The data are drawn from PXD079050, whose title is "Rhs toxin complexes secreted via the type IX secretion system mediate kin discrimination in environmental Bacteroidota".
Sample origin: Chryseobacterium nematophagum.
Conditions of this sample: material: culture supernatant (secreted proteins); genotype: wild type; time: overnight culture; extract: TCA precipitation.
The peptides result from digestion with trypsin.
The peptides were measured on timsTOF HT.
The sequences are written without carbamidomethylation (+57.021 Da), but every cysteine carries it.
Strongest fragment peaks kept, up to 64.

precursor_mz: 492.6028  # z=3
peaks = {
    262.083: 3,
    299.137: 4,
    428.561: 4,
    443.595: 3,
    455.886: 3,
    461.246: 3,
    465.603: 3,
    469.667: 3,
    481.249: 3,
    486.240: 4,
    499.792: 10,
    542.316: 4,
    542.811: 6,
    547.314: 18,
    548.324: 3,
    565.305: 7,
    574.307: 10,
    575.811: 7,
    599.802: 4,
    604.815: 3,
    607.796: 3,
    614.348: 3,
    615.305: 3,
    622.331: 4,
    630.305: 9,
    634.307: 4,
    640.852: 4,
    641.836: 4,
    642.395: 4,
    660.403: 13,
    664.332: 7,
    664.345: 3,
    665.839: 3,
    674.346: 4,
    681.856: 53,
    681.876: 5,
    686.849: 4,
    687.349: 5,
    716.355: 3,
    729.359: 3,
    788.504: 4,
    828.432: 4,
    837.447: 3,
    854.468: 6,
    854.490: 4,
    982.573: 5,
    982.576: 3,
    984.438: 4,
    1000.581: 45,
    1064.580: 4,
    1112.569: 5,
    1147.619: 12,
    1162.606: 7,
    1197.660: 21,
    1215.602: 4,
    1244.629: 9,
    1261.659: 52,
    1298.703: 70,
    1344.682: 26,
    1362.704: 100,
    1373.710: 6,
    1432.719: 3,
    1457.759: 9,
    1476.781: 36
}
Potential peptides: {"ITNM[Oxidation]PN[Deamidated]KLGTNKK": "high, 95%"}
Formula: C62H110N18O21S
Calculated monoisotopic mass: 1474.7814 Da
Error: +3.5 ppm
Intensity explained: 66%
Stretches of unproven order: P5-N6, G9-K13
Fragment matches: {"y5": 547.314, "y10-H2O 2+": 565.305, "y10 2+": 574.307, "y11-H2O 2+": 622.331, "y6-H2O": 642.395, "y6": 660.403, "y12 2+": 681.856, "y7": 788.504, "y9-H2O": 982.573, "y9": 1000.581, "y10": 1147.619, "y11-CH4SO": 1197.660, "y11-NH3": 1244.629, "y11": 1261.659, "y12-CH4SO": 1298.703, "y12-H2O": 1344.682, "y12": 1362.704}